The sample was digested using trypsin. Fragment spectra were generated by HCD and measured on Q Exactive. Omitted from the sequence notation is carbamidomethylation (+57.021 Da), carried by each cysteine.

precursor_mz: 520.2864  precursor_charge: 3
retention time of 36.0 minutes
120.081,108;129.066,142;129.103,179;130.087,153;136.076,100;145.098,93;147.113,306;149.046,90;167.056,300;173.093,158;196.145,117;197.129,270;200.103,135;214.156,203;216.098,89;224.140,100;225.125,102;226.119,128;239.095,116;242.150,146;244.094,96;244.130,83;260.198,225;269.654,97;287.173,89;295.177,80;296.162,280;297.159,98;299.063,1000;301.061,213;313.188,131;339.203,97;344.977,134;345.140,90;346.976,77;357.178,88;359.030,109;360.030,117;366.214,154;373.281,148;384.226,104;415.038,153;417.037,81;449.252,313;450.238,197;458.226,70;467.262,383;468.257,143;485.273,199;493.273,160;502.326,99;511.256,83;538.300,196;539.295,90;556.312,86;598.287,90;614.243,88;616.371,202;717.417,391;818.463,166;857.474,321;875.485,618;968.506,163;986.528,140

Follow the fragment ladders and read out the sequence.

The precursor ion at m/z 520.2864 carries charge 3+, so its neutral mass is 1557.837 Da.

y ladder, starting at 19.018 for water plus a proton, read from the C-terminus:
y1 147.113: +128.095 = K
y2 260.198: +113.085 = L/I
y3 373.281: +113.083 = L/I
y4 502.326: +129.045 = E
y5 616.371: +114.045 = N
y6 717.417: +101.046 = T
y7 818.463: +101.046 = T
y8 875.485: +57.022 = G
From the last y ion up to MH+: 683.36 = an unresolved gap

Reading the b ions from the N-terminus, with a proton (1.007) as the start:
b2 242.150: +241.143 = a mass that would fit L/I + Q
b3 313.188: +71.038 = A
b4 384.226: +71.038 = A
b5 485.273: +101.047 = T
b6 556.312: +71.039 = A

Joining the ladders at b 556.312 and y 875.485: 128.05 = Q

Sequence with mass gaps: <241.143>AATAQGTTNELLK. Any L could be I.

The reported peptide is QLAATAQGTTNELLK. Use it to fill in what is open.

241.143 = QL (calculated 241.143)
Peptide mass: 1557.836 Da (calculated).

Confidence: firm
Peak identities: 147.113: y1; 260.198: y2; 373.281: y3; 502.326: y4; 616.371: y5; 717.417: y6; 818.463: y7; 875.485: y8; 242.150: b2; 313.188: b3; 384.226: b4; 485.273: b5; 556.312: b6; 129.103: y1-H2O; 130.087: y1-NH3; 857.474: y8-H2O; 986.528: y9-NH3; 493.273: y9-H2O^2; 224.140: b2-H2O; 225.125: b2-NH3; 295.177: b3-H2O; 296.162: b3-NH3; 366.214: b4-H2O; 467.262: b5-H2O; 538.300: b6-H2O; 214.156: a2; 145.098: internal-AT-CO; 173.093: internal-AT; 200.103: internal-AQ; 216.098: internal-TN; 226.119: internal-AAT-H2O; 244.094: internal-NE; 244.130: internal-AAT; 345.140: internal-TNE; 357.178: internal-NEL; 458.226: internal-TNEL